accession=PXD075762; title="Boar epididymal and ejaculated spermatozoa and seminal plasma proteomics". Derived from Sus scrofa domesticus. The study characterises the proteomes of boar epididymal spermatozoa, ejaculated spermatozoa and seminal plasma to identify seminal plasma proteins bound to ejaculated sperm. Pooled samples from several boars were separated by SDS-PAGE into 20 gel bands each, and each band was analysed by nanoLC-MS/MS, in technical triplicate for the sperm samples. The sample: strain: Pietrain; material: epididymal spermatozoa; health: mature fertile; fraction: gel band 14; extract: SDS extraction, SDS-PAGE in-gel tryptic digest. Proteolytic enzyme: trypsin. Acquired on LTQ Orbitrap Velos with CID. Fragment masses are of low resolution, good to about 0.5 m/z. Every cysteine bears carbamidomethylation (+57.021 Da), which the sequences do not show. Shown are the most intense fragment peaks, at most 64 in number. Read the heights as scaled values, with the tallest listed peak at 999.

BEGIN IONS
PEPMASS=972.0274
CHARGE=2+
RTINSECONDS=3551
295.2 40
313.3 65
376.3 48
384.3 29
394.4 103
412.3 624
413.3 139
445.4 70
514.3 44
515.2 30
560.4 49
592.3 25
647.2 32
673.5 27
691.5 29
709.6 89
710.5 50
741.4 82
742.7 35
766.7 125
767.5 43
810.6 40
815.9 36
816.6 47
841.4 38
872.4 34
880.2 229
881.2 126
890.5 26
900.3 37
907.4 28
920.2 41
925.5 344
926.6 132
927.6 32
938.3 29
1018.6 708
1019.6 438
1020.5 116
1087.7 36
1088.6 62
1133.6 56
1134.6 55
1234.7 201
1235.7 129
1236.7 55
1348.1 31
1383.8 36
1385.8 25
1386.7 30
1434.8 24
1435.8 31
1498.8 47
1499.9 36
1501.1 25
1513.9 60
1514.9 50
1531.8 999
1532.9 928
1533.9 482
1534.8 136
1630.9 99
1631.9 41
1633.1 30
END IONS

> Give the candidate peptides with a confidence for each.
SPKVPSITDPTFIDQAVK, confident

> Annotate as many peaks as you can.
445.4 -> y4, 560.4 -> y5 +D, 673.5 -> y6 +I, 1018.6 -> y9 +PTF, 1133.6 -> y10 +D, 1234.7 -> y11 +T, 1434.8 -> y13 +SI, 1531.8 -> y14 +P, 766.7 -> y14^2, 1630.9 -> y15 +V, 880.2 -> y16^2 +K, 313.3 -> b3 +SPK, 412.3 -> b4 +V, 709.6 -> b7 +PSI, 810.6 -> b8 +T, 925.5 -> b9 +D, 1383.8 -> b13, 1498.8 -> b14 +D, 1513.9 -> y14-H2O, 295.2 -> b3-H2O, 394.4 -> b4-H2O, 691.5 -> b7-H2O, 384.3 -> a4, 413.3 -> b4 iso1, 710.5 -> b7 iso1, 926.6 -> b9 iso1, 1019.6 -> y9 iso1, 1235.7 -> y11 iso1, 1499.9 -> b14 iso1, 1532.9 -> y14 iso1, 1631.9 -> y15 iso1

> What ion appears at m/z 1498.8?
You are looking at b14 at m/z 1498.8, which corresponds to the first 14 residues (SPKVPSITDPTFID), charge 1+.